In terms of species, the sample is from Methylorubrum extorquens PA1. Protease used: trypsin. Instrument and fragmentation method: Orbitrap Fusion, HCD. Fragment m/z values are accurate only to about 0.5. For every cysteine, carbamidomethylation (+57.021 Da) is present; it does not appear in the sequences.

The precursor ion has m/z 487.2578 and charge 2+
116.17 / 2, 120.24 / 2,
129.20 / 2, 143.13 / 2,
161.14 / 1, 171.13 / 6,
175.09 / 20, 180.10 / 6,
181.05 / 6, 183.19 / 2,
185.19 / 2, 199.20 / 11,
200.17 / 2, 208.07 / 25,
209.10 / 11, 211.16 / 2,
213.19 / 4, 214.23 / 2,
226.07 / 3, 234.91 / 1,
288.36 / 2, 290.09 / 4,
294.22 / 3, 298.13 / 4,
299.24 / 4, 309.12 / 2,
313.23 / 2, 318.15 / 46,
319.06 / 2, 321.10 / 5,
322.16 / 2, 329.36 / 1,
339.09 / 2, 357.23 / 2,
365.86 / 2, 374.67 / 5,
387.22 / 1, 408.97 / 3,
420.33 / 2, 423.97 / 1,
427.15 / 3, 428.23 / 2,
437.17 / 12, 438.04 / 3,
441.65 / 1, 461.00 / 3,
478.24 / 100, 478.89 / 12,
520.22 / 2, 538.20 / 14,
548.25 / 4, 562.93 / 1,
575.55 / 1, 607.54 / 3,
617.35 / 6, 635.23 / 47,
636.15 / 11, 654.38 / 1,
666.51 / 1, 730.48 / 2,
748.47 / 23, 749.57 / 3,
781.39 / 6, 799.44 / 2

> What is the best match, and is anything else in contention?
#1 QPLPTFDR | 99%

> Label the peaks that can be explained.
478.24: p-H2O^2, 635.23: y5, 318.15: y5^2, 208.07: b2-H2O, 748.47: y6, 175.09: y1, 538.20: y4, 437.17: y3, 636.15: y5+i, 617.35: y5-H2O, 781.39: b7-H2O, 321.10: b3-H2O, 374.67: y6^2, 290.09: y2, 226.07: b2, 438.04: y3+i, 749.57: y6+i, 799.44: b7, 339.09: b3

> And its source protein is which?
Transketolase (tkt, A0AAX3WE77), residues 543 to 550.

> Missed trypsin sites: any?
No missed cleavages.